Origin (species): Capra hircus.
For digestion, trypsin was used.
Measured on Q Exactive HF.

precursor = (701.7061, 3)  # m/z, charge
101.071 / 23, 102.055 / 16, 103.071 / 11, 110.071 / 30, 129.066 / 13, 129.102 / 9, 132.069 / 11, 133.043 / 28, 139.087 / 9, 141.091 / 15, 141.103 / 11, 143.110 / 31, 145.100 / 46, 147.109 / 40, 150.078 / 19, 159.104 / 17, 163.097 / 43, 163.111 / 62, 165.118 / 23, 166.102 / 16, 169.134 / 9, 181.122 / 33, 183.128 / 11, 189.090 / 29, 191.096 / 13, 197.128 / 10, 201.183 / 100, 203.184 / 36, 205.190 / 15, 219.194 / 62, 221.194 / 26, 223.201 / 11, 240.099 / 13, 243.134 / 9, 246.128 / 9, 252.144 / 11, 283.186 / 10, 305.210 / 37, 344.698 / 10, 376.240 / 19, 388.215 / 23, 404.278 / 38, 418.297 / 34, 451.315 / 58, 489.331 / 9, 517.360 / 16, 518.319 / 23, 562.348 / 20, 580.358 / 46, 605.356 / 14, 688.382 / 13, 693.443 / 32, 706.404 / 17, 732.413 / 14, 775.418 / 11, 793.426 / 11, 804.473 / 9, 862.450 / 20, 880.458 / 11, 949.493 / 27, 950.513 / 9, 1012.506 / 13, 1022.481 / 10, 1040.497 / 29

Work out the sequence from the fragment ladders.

In neutral form, the 3+ precursor at m/z 701.7061 has a mass of 2102.096 Da.

Reading from the C-terminal end, the y series starts at water plus a proton (19.018):
y1 451.315: +432.297 = K(+304.21)
y2 580.358: +129.043 = E
y3 693.443: +113.085 = L/I
Last y ion to whole peptide (MH+): 1409.66 = an unresolved gap

b ladder (N-terminus first), start = proton (1.007):
b1 404.278: +403.271 = V with the terminal +304.21
b2 518.319: +114.041 = N
b3 605.356: +87.037 = S
b4 706.404: +101.048 = T
b5 793.426: +87.022 = S
b6 880.458: +87.032 = S
b7 1040.497: +160.039 = C(+57.02)

Across the two ladders, b 1040.497 to the complement of y 693.443: 370.17 = an unresolved gap

These steps get as far as [iTRAQ8plex]-VNSTSSC[Carbamidomethyl][370.17 Da]LEK[iTRAQ8plex], leaving the gaps open. Read L as L or I.

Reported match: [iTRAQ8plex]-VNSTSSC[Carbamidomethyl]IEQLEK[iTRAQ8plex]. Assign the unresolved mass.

- IEQ: calculated 370.185, observed 370.17
Whole peptide: calculated 2102.114 Da, measured 2102.096.

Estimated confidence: 99%
Annotated peaks: y1 +K[iTRAQ8plex] (451.315), y2 +E (580.358), y3 +L (693.443), b1 +[iTRAQ8plex]-V (404.278), b2 +N (518.319), b3 +S (605.356), b4 +T (706.404), b5 +S (793.426), b6 +S (880.458), b7 +C[Carbamidomethyl] (1040.497), y2-H2O (562.348), y4-NH3 (804.473), b4-H2O (688.382), b5-H2O (775.418), b6-H2O (862.450), b7-H2O (1022.481), immonium Q (101.071), immonium E (102.055), immonium C(cam) (133.043), cleaved tag (305.210)